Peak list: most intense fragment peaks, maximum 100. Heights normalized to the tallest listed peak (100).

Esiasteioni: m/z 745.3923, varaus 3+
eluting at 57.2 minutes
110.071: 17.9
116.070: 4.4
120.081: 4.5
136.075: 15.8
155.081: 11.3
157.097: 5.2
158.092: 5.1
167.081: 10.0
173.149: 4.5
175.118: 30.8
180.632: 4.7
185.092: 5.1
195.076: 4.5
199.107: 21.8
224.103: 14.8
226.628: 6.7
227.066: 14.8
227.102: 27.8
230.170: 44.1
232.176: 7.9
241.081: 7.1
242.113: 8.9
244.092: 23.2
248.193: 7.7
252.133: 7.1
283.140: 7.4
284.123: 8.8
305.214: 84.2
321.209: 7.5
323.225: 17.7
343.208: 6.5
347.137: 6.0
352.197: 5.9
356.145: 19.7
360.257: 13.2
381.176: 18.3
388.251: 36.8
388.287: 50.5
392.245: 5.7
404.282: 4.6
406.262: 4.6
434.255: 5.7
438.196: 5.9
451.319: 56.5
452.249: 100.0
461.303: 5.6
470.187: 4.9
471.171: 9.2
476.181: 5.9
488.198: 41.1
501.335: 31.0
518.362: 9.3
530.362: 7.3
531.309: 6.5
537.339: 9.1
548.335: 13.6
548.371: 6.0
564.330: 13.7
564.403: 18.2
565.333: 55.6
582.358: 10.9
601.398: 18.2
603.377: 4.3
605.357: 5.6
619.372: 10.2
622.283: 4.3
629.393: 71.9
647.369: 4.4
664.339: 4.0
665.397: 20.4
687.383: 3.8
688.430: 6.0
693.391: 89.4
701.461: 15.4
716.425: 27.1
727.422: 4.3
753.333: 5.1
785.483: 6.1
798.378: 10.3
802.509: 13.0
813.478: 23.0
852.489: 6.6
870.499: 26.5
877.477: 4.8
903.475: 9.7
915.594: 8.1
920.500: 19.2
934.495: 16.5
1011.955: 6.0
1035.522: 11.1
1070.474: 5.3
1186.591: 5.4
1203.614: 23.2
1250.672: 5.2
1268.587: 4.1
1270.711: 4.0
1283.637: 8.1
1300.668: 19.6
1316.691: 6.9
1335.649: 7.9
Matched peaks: y4 488.198 | y5 920.500 | y6 1035.522 | y8 1203.614 | y9 1300.668 | b1 452.249 | b2 565.333 | b3 693.391 | b5 877.477 | b6 934.495 | y2-H2O 244.092 | y4-H2O 470.187 | y4-NH3 471.171 | y5-NH3 903.475 | y8-NH3 1186.591 | y9-NH3 1283.637 | b2-CH4SO 501.335 | b3-CH4SO 629.393 | b5-CH4SO 813.478 | b6-CH4SO 870.499 | b10-CH4SO 1250.672 | a2 537.339 | a3 665.397 | PSG-H2O internal 224.103 | PSG internal 242.113 | GPP internal 252.133 | PAD internal 284.123 | PEE internal 356.145 | PPAD internal 381.176 | ADK[TMTpro] internal 619.372 | PADK[TMTpro] internal 716.425 | tag ion 305.214
Sequence: [TMTpro]-M[Oxidation]LQPSGPPADK[TMTpro]PEEN
How sure: 99%
Modifications: a TMTpro tag on the N-terminus, oxidation on M1 and a TMTpro tag on K11 | Elemental formula: C84[13C]14H158N20[15N]4O32S | Theoretical neutral mass: 2233.1546 Da | Mass error: +0.2 ppm | Matched intensity: 53% | Measured neutral mass: 2233.155 Da

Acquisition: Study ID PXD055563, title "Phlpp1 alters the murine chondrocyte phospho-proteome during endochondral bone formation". The material is from Mus musculus. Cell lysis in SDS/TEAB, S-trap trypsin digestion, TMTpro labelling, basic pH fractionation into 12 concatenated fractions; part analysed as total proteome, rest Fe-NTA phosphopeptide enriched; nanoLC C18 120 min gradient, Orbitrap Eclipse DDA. Experimental condition: material: chondrocytes; extract: total protein (unenriched); fraction: 09. Enzyme: trypsin.